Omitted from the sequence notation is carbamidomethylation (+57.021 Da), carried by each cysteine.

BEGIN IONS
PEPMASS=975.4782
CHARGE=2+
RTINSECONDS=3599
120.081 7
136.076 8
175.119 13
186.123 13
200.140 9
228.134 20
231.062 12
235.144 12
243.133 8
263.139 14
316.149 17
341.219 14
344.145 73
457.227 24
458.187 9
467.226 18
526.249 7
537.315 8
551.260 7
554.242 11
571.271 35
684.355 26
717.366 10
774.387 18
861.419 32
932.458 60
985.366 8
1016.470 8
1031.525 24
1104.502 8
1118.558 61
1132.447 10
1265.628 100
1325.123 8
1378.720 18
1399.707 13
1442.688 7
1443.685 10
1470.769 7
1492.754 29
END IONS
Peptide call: DDIINIFSVASGHLYER as its M+1 isotope
Confidence: good, 90%
Not ruled out: n/a
Modified residues: none; Calculated mass: 1947.9690 Da; Bond coverage: 13 of 16; Source protein: UDP-glucose:glycoprotein glucosyltransferase 1 (UGGT1, Q9NYU2); Location: 1253-1269; Organism: Homo sapiens
Peak annotations: 1265.628 y(11) | 344.145 b(3) | 1118.558 y(10) | 932.458 y(8) | 571.271 b(5) | 861.419 y(7) | 1492.754 y(13) | 684.355 b(6) | 457.227 b(4) | 1031.525 y(9) | 228.134 IN internal | 774.387 y(6) | 1378.720 y(12) | 467.226 y(3) | 316.149 a(3) | 341.219 IIN internal | 175.119 y(1) | 231.062 b(2) | 554.242 b(5)-NH3 | 717.366 y(5) | 200.140 IN-CO internal | 136.076 immonium Y | 120.081 immonium F

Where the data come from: The sample was taken from Homo sapiens. Enzymatic digestion was performed using trypsin. Fragmentation method: HCD.